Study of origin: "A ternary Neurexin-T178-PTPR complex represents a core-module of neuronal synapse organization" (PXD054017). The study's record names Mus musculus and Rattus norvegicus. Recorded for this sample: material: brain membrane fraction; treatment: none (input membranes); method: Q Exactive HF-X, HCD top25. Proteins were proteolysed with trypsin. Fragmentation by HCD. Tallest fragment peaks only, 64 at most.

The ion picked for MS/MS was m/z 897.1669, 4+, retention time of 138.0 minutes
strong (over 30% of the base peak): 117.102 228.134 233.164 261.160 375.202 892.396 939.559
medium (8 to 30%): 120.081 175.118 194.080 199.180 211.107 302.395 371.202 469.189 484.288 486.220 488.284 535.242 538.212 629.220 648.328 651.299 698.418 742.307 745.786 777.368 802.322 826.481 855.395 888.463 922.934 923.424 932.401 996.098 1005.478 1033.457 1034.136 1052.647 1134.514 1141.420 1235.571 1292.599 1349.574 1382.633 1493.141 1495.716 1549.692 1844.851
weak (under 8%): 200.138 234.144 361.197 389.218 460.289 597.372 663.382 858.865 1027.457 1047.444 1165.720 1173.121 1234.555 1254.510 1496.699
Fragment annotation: y1+ +R 175.118, y2+ +W 361.197, y3+ +C[+71.0371] 535.242, y4+ +I 648.328, y5+ +E 777.368, y6+ +D 892.396, y7+ +L 1005.478, y8+ +E 1134.514, y9+ +T 1235.571, y10+ +F 1382.633, y11+ +L 1495.716, y14+ +PHD 1844.851, y14++ 922.934, y19++ 1234.555, y21++ +DD 1349.574, y24++ +GTE 1493.141, y25++ +L 1549.692, y25+++ 1033.457, b2+ +VQ 228.134, b3+ +F 375.202, b4+ +I 488.284, b2-NH3+ 211.107, a2+ 200.138, a4+ 460.289, int(FI-CO) 233.164, int(FI) 261.160, int(QFI) 389.218, Imm-F 120.081, y14++ M+1 923.424, y11+ M+1 1496.699
Ranked matches:
1. VQFILGTEDDDEEHLPHDLFTELDEIC[+71.0371]WR	45%
2. VQFILGTEDDDEEHIPHDLFTELDEIC[+71.0371]WR	45%
Precursor neutral mass: 3584.638 Da